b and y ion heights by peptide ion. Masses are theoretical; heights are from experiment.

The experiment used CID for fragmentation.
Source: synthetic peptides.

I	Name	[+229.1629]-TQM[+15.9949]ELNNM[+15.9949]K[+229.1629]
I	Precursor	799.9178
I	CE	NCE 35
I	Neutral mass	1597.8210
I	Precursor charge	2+
• 331.218;46 [b1]
• 376.276;77 [y1]
• 459.276;100 [b2]
• 523.311;23 [y2]
• 606.312;23 [b3]
• 637.354;38 [y3]
• 751.397;92 [y4]
• 848.439;46 [b5]
• 864.481;69 [y5]
• 962.481;38 [b6]
• 993.524;31 [y6]
• 1076.524;77 [b7]
• 1140.559;38 [y7]
• 1223.560;23 [b8]
• 1268.618;15 [y8]

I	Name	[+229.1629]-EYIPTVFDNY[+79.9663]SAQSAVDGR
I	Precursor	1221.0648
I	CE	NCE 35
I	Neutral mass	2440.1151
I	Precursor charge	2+
• 347.167;2 [y3]
• 359.213;12 [b1]
• 445.720;1 [y9++]
• 446.236;2 [y4]
• 517.273;2 [y5]
• 522.276;56 [b2]
• 604.305;8 [y6]
• 635.360;100 [b3]
• 732.363;10 [y7]
• 803.401;10 [y8]
• 804.838;3 [y14++]
• 833.461;15 [b5]
• 890.433;14 [y9]
• 903.888;3 [y16++]
• 932.529;26 [b6]
• 960.430;5 [y17++]
• 1041.962;6 [y18++]
• 1079.597;21 [b7]
• 1133.462;16 [y10]
• 1194.624;92 [b8]
• 1247.505;64 [y11]
• 1308.667;8 [b9]
• 1362.532;20 [y12]
• 1509.601;37 [y13]
• 1551.697;6 [b10]
• 1608.669;9 [y14]
• 1638.729;2 [b11]
• 1709.717;20 [y15]
• 1806.769;90 [y16]
• 1837.825;8 [b13]
• 1919.854;9 [y17]
• 1995.894;2 [b15]

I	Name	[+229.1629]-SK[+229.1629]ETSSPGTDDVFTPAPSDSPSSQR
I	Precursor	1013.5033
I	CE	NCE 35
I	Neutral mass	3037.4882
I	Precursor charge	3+
• 402.255;1 [b3++]
• 452.779;1 [b4++]
• 480.723;8 [y9++]
• 496.295;1 [b5++]
• 539.811;3 [b6++]
• 564.768;6 [y11++]
• 574.294;5 [y5]
• 615.291;6 [y12++]
• 616.848;2 [b8++]
• 661.326;35 [y6]
• 667.372;3 [b9++]
• 724.885;30 [b10++]
• 776.353;3 [y7]
• 782.399;82 [b11++]
• 803.503;1 [b3]
• 831.933;61 [b12++]
• 863.385;4 [y8]
• 905.467;63 [b13++]
• 955.991;96 [b14++]
• 960.438;40 [y9]
• 980.948;15 [y19++]
• 991.582;7 [b5]
• 1004.517;1 [b15++]
• 1031.475;8 [y10]
• 1040.036;24 [b16++]
• 1078.615;11 [b6]
• 1128.528;100 [y11]
• 1132.078;1 [b18++]
• 1189.592;29 [b19++]
• 1229.576;20 [y12]
• 1232.689;2 [b8]
• 1325.150;1 [b22++]
• 1376.644;22 [y13]
• 1432.696;2 [b24++]
• 1448.763;1 [b10]
• 1475.713;9 [y14]
• 1563.790;3 [b11]
• 1590.740;5 [y15]
• 1662.859;4 [b12]
• 1705.766;1 [y16]
• 1809.927;4 [b13]
• 1910.975;4 [b14]

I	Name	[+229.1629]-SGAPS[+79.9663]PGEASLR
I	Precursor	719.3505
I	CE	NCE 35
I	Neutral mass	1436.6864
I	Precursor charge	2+
• 288.203;3 [y2]
• 317.202;5 [b1]
• 365.198;1 [y7++]
• 374.224;9 [b2]
• 375.235;7 [y3]
• 445.261;31 [b3]
• 446.272;27 [y4]
• 448.697;2 [y8++]
• 497.224;2 [y9++]
• 542.314;3 [b4]
• 561.253;6 [y11++]
• 575.315;15 [y5]
• 632.336;14 [y6]
• 709.312;4 [b5]
• 729.389;100 [y7]
• 806.365;4 [b6]
• 863.386;3 [b7]
• 896.387;7 [y8]
• 992.429;13 [b8]
• 993.440;21 [y9]
• 1063.466;8 [b9]
• 1064.477;5 [y10]
• 1121.499;3 [y11]
• 1150.498;2 [b10]
• 1263.582;8 [b11]

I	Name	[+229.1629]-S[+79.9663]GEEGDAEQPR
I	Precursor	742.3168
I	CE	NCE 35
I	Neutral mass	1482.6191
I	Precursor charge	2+
• 272.172;12 [y2]
• 386.683;3 [y7++]
• 397.169;10 [b1]
• 400.230;21 [y3]
• 451.204;2 [y8++]
• 454.190;1 [b2]
• 515.725;5 [y9++]
• 529.273;11 [y4]
• 544.236;5 [y10++]
• 583.233;13 [b3]
• 600.310;100 [y5]
• 712.275;64 [b4]
• 715.337;21 [y6]
• 769.297;4 [b5]
• 772.358;19 [y7]
• 884.324;57 [b6]
• 901.401;19 [y8]
• 955.361;7 [b7]
• 1030.444;4 [y9]
• 1084.403;21 [b8]
• 1087.465;29 [y10]
• 1212.462;34 [b9]
• 1309.515;6 [b10]

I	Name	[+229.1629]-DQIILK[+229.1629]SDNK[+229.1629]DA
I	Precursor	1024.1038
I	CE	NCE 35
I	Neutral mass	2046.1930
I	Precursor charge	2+
• 345.197;11 [b1]
• 473.256;5 [b2]
• 562.340;1 [y3]
• 585.387;1 [b6++]
• 586.340;7 [b3]
• 618.353;1 [y7++]
• 674.895;2 [y8++]
• 676.383;23 [y4]
• 686.416;6 [b8++]
• 699.424;11 [b4]
• 731.438;3 [y9++]
• 787.980;5 [y10++]
• 791.410;3 [y5]
• 812.508;8 [b5]
• 852.009;34 [y11++]
• 878.442;15 [y6]
• 922.066;9 [b10++]
• 979.580;100 [b11++]
• 1169.766;10 [b6]
• 1235.700;8 [y7]
• 1256.798;2 [b7]
• 1348.784;9 [y8]
• 1371.825;27 [b8]
• 1461.868;5 [y9]
• 1485.868;2 [b9]
• 1574.952;1 [y10]
• 1703.010;3 [y11]

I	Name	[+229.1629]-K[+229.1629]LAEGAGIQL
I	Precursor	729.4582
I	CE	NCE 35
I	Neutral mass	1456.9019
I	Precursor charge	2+
• 260.160;2 [y2]
• 430.266;4 [y4]
• 479.310;10 [b5++]
• 501.303;13 [y5]
• 514.829;16 [b6++]
• 543.340;44 [b7++]
• 558.325;4 [y6]
• 587.428;8 [b1]
• 599.882;58 [b8++]
• 663.911;100 [b9++]
• 687.367;2 [y7]
• 700.512;7 [b2]
• 771.549;6 [b3]
• 900.592;10 [b4]
• 957.613;6 [b5]
• 1028.651;7 [b6]
• 1085.672;8 [b7]
• 1198.756;19 [b8]

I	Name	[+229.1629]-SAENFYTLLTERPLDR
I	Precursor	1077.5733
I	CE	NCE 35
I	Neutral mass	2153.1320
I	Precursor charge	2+
• 388.239;1 [b2]
• 500.283;4 [y4]
• 517.282;5 [b3]
• 631.325;3 [b4]
• 656.384;2 [y5]
• 778.393;4 [b5]
• 819.436;6 [y13++]
• 827.936;2 [b12++]
• 919.476;2 [y15++]
• 933.004;2 [b14++]
• 941.457;5 [b6]
• 990.517;100 [b15++]
• 999.558;17 [y8]
• 1042.504;3 [b7]
• 1155.588;4 [b8]
• 1268.672;4 [b9]
• 1369.720;2 [b10]
• 1498.763;5 [b11]
• 1637.865;2 [y13]
• 1654.864;4 [b12]
• 1980.028;20 [b15]